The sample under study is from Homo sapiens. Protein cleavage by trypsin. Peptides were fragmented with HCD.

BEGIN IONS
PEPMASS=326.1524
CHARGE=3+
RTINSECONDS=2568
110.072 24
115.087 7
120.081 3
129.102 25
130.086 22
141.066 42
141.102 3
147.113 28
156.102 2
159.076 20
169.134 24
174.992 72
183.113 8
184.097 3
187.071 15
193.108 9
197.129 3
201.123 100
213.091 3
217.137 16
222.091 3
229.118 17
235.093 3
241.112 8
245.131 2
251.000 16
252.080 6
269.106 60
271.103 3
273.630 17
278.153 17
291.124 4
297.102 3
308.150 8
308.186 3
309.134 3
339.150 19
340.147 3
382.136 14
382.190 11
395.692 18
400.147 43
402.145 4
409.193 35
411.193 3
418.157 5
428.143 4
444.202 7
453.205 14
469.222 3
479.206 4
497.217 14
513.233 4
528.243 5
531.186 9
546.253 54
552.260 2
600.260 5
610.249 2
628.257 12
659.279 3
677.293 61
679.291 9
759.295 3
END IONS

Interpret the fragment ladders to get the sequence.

With m/z 326.1524 and charge 3+, the precursor has a neutral mass of 975.435 Da.

From the C-terminus, the y series, with water plus one proton (19.018) as its origin:
y1 147.113: +128.095 = K
y2 278.153: +131.040 = M
y3 409.193: +131.040 = M
y4 546.253: +137.060 = H
y5 677.293: +131.040 = M
Remainder from the last y ion to MH+: 299.15 = a gap consistent with L/I + W

That gives [gap 299.15]MHMMK; these steps do not settle the rest.

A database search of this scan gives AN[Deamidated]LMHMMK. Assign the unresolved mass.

299.15 = AN[Deamidated]L (calculated 299.148)
Peptide mass: 975.434 Da (calculated).

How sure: firm
Assigned peaks: 110.072 (immonium H), 129.102 (y1-H2O), 130.086 (y1-NH3), 147.113 (y1), 159.076 (a2), 187.071 (b2), 273.630 (y4^2), 278.153 (y2), 339.150 (y5^2), 382.190 (internal LMH), 395.692 (y6^2), 400.147 (internal MHM), 409.193 (y3), 453.205 (y7^2), 497.217 (internal N[Deamidated]LMH), 513.233 (internal LMHM), 528.243 (y4-H2O), 531.186 (internal MHMM), 546.253 (y4), 677.293 (y5)